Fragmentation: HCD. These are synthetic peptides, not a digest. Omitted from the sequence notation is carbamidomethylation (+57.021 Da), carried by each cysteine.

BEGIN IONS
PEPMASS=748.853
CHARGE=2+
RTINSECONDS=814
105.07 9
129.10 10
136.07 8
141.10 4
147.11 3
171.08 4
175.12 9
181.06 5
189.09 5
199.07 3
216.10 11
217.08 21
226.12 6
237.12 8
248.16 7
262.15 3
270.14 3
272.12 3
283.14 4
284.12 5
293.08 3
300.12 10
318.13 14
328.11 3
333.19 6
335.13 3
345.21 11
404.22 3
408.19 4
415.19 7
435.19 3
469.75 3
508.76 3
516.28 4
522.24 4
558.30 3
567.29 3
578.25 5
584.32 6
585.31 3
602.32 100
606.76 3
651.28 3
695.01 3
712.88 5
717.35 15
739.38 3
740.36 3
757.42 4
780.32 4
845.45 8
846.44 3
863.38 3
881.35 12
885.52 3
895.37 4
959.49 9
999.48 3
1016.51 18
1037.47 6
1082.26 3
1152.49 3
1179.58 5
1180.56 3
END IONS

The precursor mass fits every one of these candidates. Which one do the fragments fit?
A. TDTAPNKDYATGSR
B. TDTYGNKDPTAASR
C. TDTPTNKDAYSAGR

B: TDTYGNKDPTAASR. Compare the matched b and y ions: 5 for A, 14 for B and 4 for C.

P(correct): 0.99
Interpreted peaks: {"y6": 602.32, "b2": 217.08, "y10": 1016.51, "y7": 717.35, "b3": 318.13, "b3-H2O": 300.12, "y9": 959.49, "y1": 175.12, "y8": 845.45, "Y immonium": 136.07, "int(GNKD)": 415.19, "y6-H2O": 584.32, "y3": 333.19, "y11": 1179.58, "a2": 189.09, "b8": 895.37, "int(PTA)": 270.14, "y10-NH3": 999.48, "y10++": 508.76, "y4": 404.22, "y2": 262.15, "b2-H2O": 199.07, "y6-NH3": 585.31}